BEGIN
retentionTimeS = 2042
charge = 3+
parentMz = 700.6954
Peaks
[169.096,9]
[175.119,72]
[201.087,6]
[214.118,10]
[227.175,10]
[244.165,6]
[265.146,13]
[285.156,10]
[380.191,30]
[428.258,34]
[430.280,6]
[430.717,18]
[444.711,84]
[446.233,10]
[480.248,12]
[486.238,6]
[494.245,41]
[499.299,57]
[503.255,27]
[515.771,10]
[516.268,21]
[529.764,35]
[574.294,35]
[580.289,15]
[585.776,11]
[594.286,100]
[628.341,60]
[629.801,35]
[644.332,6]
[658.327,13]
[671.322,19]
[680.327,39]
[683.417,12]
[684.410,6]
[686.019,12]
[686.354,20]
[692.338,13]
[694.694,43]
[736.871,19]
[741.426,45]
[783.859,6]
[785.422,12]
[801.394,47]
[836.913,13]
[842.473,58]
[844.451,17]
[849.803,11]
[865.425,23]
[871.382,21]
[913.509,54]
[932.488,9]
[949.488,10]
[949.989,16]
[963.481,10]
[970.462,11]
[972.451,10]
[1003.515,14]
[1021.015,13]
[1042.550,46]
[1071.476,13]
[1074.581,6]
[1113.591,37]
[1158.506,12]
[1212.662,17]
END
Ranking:
1. RRSETEEVAEATLEAGPVR (prob. 99%)
Error: +1.7 ppm
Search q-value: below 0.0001
Protein match: Sensory transduction protein RegX3 (phoB, Q0RS32)
Position in protein: 118-136
Protein's organism: Frankia alni
Neutral mass: 2099.064 Da
Order not fixed by the main ion series: R1-E4, T5-E6, P17-V18
Annotation:
b10^2+	594.29
b7^2+	444.71
y1	175.12
y6	628.34
y8	842.47
y5	499.30
y9	913.51
b14^2+	801.39
y10	1042.55
y7	741.43
prec-H2O^3+	694.69
b8^2+	494.25
b12^2+	680.33
y11	1113.59
b11^2+	629.80
b9^2+	529.76
y4	428.26
b6^2+	380.19
b16^2+	865.43
b7-NH3	871.38
b12-H2O^2+	671.32
b13^2+	736.87
y12	1212.66
b15^2+	836.91
b4^2+	265.15
b10-NH3^2+	585.78
b8-NH3	970.46
b18^2+	963.48
AE internal	201.09

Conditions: Sample species: Frankia alni ACN14a. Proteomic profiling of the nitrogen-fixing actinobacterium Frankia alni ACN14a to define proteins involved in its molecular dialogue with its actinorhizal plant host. Proteolysis was carried out with trypsin. Run on Q Exactive.